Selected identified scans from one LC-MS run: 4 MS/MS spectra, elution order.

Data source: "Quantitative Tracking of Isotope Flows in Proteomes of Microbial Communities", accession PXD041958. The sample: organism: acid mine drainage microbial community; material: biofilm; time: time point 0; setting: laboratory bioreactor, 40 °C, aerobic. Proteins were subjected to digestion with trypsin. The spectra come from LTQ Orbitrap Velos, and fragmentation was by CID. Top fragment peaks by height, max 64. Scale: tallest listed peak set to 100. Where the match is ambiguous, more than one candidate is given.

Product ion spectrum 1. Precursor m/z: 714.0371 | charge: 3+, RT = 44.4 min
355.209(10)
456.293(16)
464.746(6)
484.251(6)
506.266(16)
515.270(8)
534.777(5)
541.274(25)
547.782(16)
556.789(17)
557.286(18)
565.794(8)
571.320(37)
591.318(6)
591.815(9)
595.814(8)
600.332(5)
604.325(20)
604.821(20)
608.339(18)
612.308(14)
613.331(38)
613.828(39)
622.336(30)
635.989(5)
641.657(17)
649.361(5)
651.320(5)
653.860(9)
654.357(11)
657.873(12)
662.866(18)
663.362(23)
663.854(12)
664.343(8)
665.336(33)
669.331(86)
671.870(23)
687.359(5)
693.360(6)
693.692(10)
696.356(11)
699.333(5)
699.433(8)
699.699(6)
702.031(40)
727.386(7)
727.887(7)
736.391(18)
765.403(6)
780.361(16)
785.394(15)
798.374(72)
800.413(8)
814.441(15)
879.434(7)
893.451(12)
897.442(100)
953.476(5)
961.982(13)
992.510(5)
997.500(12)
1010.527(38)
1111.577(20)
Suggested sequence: RVSIDKDNTTIVEGAGEHAK
Probability correct: 0.99
Alternative assignments: none
Observed mass: 2139.089 Da
Peak labels: 355.209 y3, 484.251 y4, 541.274 y5, 612.308 y6, 669.331 y7, 798.374 y8, 897.442 y9, 1010.527 y10, 1111.577 y11, 785.394 y15^2+, 992.510 y19^2+, 456.293 b4, 571.320 b5, 814.441 b7, 464.746 b8^2+, 515.270 b9^2+, 565.794 b10^2+, 622.336 b11^2+, 671.870 b12^2+, 736.391 b13^2+, 800.413 b15^2+, 893.451 b17^2+, 961.982 b18^2+, 997.500 b19^2+, 651.320 y7-H2O, 780.361 y8-H2O, 879.434 y9-H2O, 547.782 y11-NH3^2+, 506.266 b9-H2O^2+, 556.789 b10-H2O^2+, 557.286 b10-NH3^2+, 613.331 b11-H2O^2+, 613.828 b11-NH3^2+, 662.866 b12-H2O^2+, 663.362 b12-NH3^2+, 727.386 b13-H2O^2+, 953.476 b18-NH3^2+, 727.887 b13-H2O^2+ M+1

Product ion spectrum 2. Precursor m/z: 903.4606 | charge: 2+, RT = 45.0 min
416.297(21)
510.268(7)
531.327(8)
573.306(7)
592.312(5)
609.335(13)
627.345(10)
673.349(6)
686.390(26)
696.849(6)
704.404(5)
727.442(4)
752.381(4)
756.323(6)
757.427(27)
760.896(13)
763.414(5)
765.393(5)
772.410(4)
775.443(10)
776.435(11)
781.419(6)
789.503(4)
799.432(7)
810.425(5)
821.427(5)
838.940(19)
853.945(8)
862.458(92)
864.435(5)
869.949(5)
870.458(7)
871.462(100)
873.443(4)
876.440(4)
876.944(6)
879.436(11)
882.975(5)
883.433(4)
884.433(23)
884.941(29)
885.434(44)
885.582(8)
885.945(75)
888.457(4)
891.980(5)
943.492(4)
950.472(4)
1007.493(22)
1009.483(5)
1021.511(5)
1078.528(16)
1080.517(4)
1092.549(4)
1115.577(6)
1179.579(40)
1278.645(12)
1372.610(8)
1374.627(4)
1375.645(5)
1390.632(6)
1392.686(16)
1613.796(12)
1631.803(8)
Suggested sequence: EGVKNVTAGANSM[Oxidation]DIKR
Probability correct: 0.99
Alternative assignments: none
Observed mass: 1804.907 Da
Peak labels: 416.297 y3, 531.327 y4, 765.393 y6, 879.436 y7, 950.472 y8, 1007.493 y9, 1078.528 y10, 1179.579 y11, 1278.645 y12, 1392.686 y13, 696.849 y13^2+, 760.896 y14^2+, 810.425 y15^2+, 838.940 y16^2+, 627.345 b6, 799.432 b8, 1390.632 b14, 1631.803 b16, 943.492 y9-CH4SO, 1115.577 y11-CH4SO, 752.381 y14-NH3^2+, 510.268 b5-H2O, 609.335 b6-H2O, 781.419 b8-H2O, 1372.610 b14-H2O, 1613.796 b16-H2O, 871.462 precursor-CH4SO^2+

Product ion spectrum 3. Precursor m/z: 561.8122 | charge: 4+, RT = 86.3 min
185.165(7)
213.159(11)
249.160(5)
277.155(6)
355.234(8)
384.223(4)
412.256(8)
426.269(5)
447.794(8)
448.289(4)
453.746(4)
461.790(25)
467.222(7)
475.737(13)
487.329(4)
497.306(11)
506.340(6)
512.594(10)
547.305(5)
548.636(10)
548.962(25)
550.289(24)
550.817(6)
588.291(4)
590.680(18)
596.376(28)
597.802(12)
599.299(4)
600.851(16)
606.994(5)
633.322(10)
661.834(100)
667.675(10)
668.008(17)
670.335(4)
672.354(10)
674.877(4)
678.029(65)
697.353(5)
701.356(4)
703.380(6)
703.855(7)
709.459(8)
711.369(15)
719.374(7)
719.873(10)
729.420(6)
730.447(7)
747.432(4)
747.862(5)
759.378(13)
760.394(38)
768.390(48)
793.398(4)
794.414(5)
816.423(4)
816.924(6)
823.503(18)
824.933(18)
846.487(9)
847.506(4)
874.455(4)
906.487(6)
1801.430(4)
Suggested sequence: IVGGVAVINVGAATETEMKEKK
Probability correct: 0.90
Alternative assignments: none
Observed mass: 2243.220 Da
Peak labels: 597.802 y10^2+, 633.322 y11^2+, 661.834 y12^2+, 711.369 y13^2+, 768.390 y14^2+, 512.594 y14^3+, 824.933 y15^2+, 550.289 y15^3+, 606.994 y17^3+, 678.029 y20^3+, 213.159 b2, 426.269 b5, 497.306 b6, 596.376 b7, 709.459 b8, 823.503 b9, 759.378 y14-H2O^2+, 816.423 y15-NH3^2+, 185.165 a2, 384.223 int INVG, 816.924 y15-NH3^2+ M+1

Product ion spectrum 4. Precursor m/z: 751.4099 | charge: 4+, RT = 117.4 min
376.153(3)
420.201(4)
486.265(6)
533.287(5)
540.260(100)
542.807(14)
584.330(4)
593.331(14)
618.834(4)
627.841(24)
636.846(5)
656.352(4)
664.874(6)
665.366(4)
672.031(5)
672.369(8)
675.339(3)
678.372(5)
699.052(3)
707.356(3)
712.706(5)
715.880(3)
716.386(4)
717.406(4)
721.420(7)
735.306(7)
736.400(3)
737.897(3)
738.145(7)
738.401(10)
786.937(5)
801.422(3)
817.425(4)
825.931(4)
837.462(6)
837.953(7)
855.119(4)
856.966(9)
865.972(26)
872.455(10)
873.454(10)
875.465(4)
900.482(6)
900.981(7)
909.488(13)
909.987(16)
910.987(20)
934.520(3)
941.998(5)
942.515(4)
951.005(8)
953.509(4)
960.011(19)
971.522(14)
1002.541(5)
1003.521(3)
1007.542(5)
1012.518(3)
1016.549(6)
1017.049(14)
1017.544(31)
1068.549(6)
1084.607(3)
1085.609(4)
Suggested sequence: KAMLEDIAVLTSGTMIAEDLGLKLENVK
Probability correct: 0.90
Alternative assignments: none
Observed mass: 3001.610 Da
Peak labels: 664.874 y12^2+, 721.420 y13^2+, 786.937 y14^2+, 837.462 y15^2+, 865.972 y16^2+, 909.488 y17^2+, 960.011 y18^2+, 1016.549 y19^2+, 801.422 b7, 872.455 b8, 971.522 b9, 486.265 b9^2+, 1084.607 b10, 542.807 b10^2+, 593.331 b11^2+, 636.846 b12^2+, 715.880 b14^2+, 873.454 b17^2+, 856.966 y16-H2O^2+, 900.482 y17-H2O^2+, 900.981 y17-NH3^2+, 951.005 y18-H2O^2+, 1007.542 y19-H2O^2+, 953.509 b9-H2O, 627.841 b12-H2O^2+, 656.352 b13-H2O^2+, 716.386 b14^2+ M+1, 909.987 y17^2+ M+1, 1085.609 b10 M+1